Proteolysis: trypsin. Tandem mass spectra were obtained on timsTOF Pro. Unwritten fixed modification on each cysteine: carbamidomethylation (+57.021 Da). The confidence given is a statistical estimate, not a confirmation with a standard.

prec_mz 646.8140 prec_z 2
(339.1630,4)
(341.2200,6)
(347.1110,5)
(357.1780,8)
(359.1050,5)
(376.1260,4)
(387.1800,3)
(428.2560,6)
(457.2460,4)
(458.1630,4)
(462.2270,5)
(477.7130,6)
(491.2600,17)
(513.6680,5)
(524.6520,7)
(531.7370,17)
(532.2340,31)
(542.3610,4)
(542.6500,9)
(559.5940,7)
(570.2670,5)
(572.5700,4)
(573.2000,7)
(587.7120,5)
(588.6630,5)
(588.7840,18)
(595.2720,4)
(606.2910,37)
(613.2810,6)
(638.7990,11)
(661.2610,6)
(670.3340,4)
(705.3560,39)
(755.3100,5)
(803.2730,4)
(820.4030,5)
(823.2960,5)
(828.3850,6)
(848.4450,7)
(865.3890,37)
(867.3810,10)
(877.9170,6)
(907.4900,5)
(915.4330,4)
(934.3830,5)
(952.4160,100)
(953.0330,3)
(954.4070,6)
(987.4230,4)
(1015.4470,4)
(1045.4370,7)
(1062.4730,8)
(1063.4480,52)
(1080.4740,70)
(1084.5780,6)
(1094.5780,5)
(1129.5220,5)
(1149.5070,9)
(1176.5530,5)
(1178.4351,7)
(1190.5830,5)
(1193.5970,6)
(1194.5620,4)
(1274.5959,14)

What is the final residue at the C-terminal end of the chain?
The residue is lysine (K).

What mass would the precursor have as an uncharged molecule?
Computed: 1291.613 Da. Method: (m/z − 1.00728) × 2.

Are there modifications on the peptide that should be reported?
No, there is none to report.

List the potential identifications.
1) VLQSCVDACIK, high, 99%

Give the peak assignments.
- b3, 341.2200
- internal QSC, 376.1260
- b4, 428.2560
- y4, 491.2600
- y9-H2O²⁺, 531.7370
- y9-NH3²⁺, 532.2340
- b5-H2O, 570.2670
- y5, 606.2910
- b6-NH3, 670.3340
- y6, 705.3560
- y7, 865.3890
- y8, 952.4160
- b9-H2O, 1015.4470
- y9-H2O, 1062.4730
- y9-NH3, 1063.4480
- y9, 1080.4740
- y10-NH3, 1176.5530

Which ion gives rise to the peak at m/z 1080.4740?
m/z 1080.4740 represents y9, namely the last 9 residues (QSCVDACIK), charge 1+.

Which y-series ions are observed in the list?
y4, y5, y6, y7, y8 and y9.